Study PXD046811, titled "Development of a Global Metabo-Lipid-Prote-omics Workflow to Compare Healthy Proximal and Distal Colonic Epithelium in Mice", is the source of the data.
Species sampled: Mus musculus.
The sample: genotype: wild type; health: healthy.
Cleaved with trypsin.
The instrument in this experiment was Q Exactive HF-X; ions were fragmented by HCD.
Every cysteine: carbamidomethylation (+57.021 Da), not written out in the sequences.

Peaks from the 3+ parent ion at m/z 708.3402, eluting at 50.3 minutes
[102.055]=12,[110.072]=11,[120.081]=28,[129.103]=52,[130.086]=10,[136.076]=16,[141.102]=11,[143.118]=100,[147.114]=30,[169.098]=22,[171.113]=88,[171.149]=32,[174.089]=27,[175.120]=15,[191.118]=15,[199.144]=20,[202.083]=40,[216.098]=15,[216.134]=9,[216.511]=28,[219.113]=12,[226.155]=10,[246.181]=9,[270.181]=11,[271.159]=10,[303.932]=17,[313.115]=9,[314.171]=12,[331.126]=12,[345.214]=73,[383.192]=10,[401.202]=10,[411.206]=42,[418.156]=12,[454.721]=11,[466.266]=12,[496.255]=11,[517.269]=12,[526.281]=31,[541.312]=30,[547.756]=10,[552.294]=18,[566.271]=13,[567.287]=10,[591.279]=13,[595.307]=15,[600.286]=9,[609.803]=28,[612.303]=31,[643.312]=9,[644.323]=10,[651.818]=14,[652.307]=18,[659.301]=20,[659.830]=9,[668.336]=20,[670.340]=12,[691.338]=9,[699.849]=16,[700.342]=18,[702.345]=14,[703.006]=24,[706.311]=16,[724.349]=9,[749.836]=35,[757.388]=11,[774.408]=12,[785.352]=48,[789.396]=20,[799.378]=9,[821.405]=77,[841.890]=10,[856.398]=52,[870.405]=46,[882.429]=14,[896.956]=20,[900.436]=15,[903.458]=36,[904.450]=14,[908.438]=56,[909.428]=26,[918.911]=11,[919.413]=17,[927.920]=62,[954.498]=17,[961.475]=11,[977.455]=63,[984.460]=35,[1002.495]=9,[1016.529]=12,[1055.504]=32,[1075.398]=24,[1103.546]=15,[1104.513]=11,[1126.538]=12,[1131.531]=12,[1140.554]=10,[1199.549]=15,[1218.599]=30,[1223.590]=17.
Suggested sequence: AVVNGLASGNHGPDKDMDPTK
P(correct): 0.90
Modifications: none; Calculated mass: 2122.0113 Da; Precursor error: -5.9 ppm; Matched intensity: 28%; Backbone bonds with an ion: 10 of 20; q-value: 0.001; Species: Mus musculus; Observed mass: 2121.999 Da
Interpreted peaks: 147.114 is y1+ | 345.214 is y3+ | 591.279 is y5+ | 706.311 is y6+ | 749.836 is y14++ | 785.352 is y15++ | 841.890 is y16++ | 870.405 is y17++ | 171.113 is b2+ | 270.181 is b3+ | 129.103 is y1-H2O+ | 130.086 is y1-NH3+ | 918.911 is y18-NH3++ | 1002.495 is b11-H2O+ | 143.118 is a2+ | 702.345 is prec-H2O+++ | 216.098 is int. ASG | 110.072 is immonium H | 919.413 is y18-NH3++ isotope
Probably mixed in: NSESKPKEPAFSPEEGYVK [z=3] - 202.083 is b2+ | 246.181 is y2+ | 331.126 is b3+ | 418.156 is b4+ | 466.266 is y4+ | 595.307 is y5+ | 724.349 is y6+ | 821.405 is y7+ | 908.438 is y8+ | 1055.504 is y9+ | 1126.538 is y10+ | 1223.590 is y11+